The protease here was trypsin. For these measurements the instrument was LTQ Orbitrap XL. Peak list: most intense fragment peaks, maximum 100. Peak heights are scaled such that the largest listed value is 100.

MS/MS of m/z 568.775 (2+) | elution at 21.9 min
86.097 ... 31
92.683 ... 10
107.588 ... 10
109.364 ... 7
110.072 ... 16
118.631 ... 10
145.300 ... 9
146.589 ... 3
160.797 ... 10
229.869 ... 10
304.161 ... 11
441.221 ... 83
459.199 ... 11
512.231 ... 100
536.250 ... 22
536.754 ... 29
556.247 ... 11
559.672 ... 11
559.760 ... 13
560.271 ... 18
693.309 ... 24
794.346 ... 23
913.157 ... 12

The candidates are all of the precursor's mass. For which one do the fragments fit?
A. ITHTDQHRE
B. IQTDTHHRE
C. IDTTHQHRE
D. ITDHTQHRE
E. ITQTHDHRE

Option E. b and y ions matched: 3 for A, 4 for B, 3 for C, 3 for D and 6 for E.

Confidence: confident
Peaks accounted for: y2 +RE 304.16, y3 +H 441.22, y4 +D 556.25, y5 +H 693.31, y6 +T 794.35, y8 2+ +TQ 512.23, p-H2O 2+ 559.76, p-NH3 2+ 560.27, L/I immonium 86.10, H immonium 110.07